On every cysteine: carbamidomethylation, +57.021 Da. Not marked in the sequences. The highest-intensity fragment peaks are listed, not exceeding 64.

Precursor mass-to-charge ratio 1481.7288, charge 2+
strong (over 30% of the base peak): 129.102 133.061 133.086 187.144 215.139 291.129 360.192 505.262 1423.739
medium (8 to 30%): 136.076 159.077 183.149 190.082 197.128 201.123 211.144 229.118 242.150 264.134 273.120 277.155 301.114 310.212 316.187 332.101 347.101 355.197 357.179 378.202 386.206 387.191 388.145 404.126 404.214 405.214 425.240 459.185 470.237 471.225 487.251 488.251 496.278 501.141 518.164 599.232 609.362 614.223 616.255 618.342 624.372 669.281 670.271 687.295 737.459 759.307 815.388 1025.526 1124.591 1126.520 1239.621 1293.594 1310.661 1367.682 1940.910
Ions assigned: y3 (291.129); internal-LT (215.139); y1 (133.061); b14 (1423.739); internal-YLT-H2O (360.192); y5 (505.262); internal-LT-CO (187.144); internal-PIV (310.212); b8 (815.388); b13 (1310.661); internal-AND (301.114); b12 (1239.621); y2 (190.082); b7 (687.295); Y immonium (136.076); internal-TLT (316.187); internal-PIVDA (496.278); internal-LQY (405.214); b6 (616.255); b11 (1124.591); internal-LQ (242.150); internal-PIVD (425.240); b19 (1940.910); internal-YLT (378.202); internal-PI (211.144); b10 (1025.526); b2 (229.118); y4 (404.214); internal-DSAN (388.145); internal-LT-H2O (197.128); internal-YL (277.155); b7-NH3 (670.271); internal-PIVDAI (609.362); y3-H2O (273.120); b4 (387.191); internal-SA (159.077); internal-DLQ (357.179); y5-H2O (487.251); y26 2+ (1367.682); internal-CAD (347.101); internal-NGC (332.101); y6 (618.342); a2 (201.123); b6-NH3 (599.232); internal-PI-CO (183.149); internal-GCAD (404.126); y4-H2O (386.206); b7-H2O (669.281)
Sequences that fit:
  LDSANDAKPIVDAINGCADLQYLTLTGN (prob. 99%)
PTMs: only the fixed ones
Elemental formula: C126H204N34O46S
Calculated monoisotopic mass: 2961.4390 Da
Cleavages seen: 17 of 27
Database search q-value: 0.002
Precursor neutral mass: 2961.443 Da
Residues the ladder does not order: L1-D2, S3-A4, N5-D6, P9-I10, N15-D19, L20-Y22

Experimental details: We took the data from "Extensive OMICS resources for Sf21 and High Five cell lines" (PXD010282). The study's record names Spodoptera frugiperda and Trichoplusia ni. Recorded for this sample: strain: Sf21; material: cells; extract: tryptic peptides, high pH reversed-phase prefractionated; method: MaxQuant Andromeda peak list, HCD FTMS. Cleavage enzyme: trypsin. Processing: isotope clusters collapsed and converted to charge 1; other peaks left as measured.